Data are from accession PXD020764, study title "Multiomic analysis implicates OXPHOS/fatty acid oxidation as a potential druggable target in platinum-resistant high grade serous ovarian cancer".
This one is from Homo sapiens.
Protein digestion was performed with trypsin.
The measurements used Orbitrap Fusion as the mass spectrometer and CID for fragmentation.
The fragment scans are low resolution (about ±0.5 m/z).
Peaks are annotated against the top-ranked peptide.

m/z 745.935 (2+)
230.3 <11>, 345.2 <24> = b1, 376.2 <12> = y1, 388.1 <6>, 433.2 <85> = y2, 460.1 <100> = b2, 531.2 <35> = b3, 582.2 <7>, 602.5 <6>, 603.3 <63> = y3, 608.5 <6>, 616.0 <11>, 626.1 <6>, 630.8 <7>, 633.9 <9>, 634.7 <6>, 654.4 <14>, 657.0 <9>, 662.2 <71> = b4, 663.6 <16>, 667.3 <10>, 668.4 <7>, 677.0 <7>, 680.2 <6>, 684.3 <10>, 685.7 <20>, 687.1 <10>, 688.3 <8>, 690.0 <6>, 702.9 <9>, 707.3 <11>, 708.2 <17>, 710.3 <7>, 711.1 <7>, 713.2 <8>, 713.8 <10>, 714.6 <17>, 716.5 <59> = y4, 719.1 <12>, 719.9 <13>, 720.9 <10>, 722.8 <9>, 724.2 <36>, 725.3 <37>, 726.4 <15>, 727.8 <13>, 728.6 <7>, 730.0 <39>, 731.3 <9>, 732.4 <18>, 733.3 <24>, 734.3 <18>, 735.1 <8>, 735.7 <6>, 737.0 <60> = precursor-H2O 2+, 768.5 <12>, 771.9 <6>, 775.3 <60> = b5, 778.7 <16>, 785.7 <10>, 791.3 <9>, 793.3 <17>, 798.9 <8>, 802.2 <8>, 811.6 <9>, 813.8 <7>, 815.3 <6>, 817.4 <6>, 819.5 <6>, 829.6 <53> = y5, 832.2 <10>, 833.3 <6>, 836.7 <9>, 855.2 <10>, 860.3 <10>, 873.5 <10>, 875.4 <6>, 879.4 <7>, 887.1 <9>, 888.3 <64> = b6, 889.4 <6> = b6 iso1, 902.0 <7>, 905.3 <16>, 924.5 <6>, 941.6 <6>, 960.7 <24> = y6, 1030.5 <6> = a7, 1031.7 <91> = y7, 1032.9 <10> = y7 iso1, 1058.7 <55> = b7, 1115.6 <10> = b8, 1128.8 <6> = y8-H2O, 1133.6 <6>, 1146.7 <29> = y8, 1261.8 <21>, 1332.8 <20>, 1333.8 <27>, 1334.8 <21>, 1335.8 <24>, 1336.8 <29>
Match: [TMT6plex]-DDAMLLK[Acetyl]GK[TMT6plex]
Probability: 99%
Alternative assignments: -
Chemical formula: C60[13C]8H117N13[15N]2O19S
Monoisotopic mass: 1489.8580 Da
Order not fixed by the main ion series: none